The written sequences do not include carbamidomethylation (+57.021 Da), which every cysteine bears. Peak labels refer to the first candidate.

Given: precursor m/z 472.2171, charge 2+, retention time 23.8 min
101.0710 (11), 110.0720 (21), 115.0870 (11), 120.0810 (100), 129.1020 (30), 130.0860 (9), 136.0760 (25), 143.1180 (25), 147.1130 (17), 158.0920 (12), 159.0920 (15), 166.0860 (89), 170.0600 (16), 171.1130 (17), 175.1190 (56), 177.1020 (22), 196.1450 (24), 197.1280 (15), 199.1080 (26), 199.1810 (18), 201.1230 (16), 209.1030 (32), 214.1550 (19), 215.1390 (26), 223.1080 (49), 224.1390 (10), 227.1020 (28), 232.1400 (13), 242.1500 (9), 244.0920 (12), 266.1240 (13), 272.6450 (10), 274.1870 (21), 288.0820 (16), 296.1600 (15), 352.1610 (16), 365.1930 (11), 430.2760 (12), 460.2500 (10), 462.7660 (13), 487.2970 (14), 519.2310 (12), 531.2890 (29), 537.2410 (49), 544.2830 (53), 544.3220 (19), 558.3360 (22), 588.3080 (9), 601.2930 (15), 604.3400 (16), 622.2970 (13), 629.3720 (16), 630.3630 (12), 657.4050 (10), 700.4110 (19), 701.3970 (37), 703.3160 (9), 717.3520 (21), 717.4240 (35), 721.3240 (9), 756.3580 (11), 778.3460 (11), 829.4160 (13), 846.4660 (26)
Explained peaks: 166.09 (y1), 223.11 (y2), 209.10 (b2), 266.12 (b3), 365.19 (b4), 537.24 (b6), 721.32 (b8), 778.35 (b9), 519.23 (b6-H2O), 703.32 (b8-H2O), 352.16 (b8-H2O²⁺), 110.07 (H immonium), 120.08 (F immonium)
Best match: AHGVGDPSGF
P(correct): 99%
PTMs: none
Formula: C41H58N12O14
Calculated monoisotopic mass: 942.4195 Da
Error: +0.1 ppm
Explained intensity: 30%
Bonds covered: 6 of 9
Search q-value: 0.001
Peptide ends: one end was not made by the enzyme
Residues the ladder does not order: A1-H2, G5-D6, P7-S8

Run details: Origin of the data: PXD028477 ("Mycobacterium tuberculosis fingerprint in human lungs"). The study's record names Homo sapiens and Mycobacterium tuberculosis H37Rv. Digestion protease: trypsin. Instrument: Q Exactive HF-X.